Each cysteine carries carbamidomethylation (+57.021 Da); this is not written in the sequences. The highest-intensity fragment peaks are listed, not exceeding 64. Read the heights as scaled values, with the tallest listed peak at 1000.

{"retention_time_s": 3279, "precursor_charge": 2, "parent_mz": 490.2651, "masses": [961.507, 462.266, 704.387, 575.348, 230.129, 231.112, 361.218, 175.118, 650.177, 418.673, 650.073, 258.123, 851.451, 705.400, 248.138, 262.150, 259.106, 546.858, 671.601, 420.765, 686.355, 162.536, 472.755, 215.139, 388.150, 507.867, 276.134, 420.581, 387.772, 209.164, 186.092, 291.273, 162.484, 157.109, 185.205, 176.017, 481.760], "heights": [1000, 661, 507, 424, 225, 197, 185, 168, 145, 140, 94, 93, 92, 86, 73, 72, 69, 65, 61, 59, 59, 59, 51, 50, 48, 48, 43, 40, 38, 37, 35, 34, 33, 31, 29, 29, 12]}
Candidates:
1. QFEITVSR: very high, 99%
Mods: none
Elemental formula: C43H70N12O14
Calculated mass: 978.5134 Da
Intensity explained: 49%
Bonds covered: 7 of 7
Measured neutral mass: 978.516 Da
Explained peaks:
- y1, 175.118
- y2, 262.150
- y3, 361.218
- y4, 462.266
- y5, 575.348
- y6, 704.387
- y7, 851.451
- b2, 276.134
- y1-H2O, 157.109
- b2-H2O, 258.123
- b2-NH3, 259.106
- b3-NH3, 388.150
- a2, 248.138
- int(IT), 215.139

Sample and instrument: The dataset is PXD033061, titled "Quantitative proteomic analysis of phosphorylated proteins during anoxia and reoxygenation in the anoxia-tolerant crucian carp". Taxonomy: Carassius carassius. Recorded for this sample: material: brain; extract: phosphopeptides (TiO2 enrichment). The digest was prepared with trypsin. Data were collected on Q Exactive.